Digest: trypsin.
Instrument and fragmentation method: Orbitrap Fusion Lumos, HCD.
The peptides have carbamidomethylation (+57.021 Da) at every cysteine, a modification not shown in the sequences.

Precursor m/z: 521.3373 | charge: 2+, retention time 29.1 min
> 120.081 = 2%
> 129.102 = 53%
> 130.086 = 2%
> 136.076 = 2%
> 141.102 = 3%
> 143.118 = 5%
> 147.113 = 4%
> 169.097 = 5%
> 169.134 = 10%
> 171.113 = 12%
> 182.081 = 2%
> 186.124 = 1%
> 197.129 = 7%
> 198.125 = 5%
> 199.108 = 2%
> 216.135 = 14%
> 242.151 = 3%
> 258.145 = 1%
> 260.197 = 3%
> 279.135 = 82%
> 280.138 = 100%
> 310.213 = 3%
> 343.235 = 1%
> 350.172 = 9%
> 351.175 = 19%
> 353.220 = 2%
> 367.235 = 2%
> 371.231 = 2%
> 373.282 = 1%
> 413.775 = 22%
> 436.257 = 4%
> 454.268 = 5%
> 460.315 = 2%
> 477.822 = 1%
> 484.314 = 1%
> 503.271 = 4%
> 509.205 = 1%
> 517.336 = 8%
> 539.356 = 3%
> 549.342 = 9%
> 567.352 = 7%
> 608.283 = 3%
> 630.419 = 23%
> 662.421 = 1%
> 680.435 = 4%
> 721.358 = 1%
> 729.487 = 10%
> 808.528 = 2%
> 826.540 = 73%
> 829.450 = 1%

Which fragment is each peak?
y1 (147.113); y2 (260.197); y3 (373.282); y4 (460.315); y5 (517.336); y6 (630.419); y7 (729.487); y8 (826.540); y8(2+) (413.775); y9(2+) (477.822); b2 (216.135); y1-H2O (129.102); y1-NH3 (130.086); y8-H2O (808.528); b2-H2O (198.125); b2-NH3 (199.108); int LGS (258.145); int PVL (310.213); int PVLG (367.235); int LGSI (371.231); int PVLGS (454.268); int PVLGSI (567.352)

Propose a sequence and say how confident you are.
SKPVLGSIIK
ID confidence: secure, 99%